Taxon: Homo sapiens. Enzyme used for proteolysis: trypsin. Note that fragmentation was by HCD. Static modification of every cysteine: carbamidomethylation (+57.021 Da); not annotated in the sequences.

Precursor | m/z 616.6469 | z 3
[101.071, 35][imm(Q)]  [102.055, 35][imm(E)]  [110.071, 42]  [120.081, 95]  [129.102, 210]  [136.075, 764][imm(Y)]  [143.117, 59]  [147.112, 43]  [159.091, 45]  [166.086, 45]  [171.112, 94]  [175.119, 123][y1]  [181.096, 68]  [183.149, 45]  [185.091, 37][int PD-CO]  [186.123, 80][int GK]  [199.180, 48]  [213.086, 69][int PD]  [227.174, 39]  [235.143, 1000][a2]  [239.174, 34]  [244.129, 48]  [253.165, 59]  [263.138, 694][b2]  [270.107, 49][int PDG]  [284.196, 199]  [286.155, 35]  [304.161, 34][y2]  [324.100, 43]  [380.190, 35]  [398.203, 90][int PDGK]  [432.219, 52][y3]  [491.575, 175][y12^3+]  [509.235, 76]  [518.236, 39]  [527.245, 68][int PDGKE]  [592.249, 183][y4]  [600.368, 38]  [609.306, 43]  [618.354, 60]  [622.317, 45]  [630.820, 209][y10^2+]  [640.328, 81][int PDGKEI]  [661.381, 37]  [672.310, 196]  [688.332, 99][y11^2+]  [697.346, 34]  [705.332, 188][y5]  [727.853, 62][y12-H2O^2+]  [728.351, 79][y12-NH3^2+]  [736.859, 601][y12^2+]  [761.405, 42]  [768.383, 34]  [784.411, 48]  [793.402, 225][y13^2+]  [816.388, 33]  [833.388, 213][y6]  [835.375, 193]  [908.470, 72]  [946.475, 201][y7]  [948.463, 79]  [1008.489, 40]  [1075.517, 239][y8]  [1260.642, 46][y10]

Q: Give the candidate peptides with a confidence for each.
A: YVLPDGKEIQLCQER - confident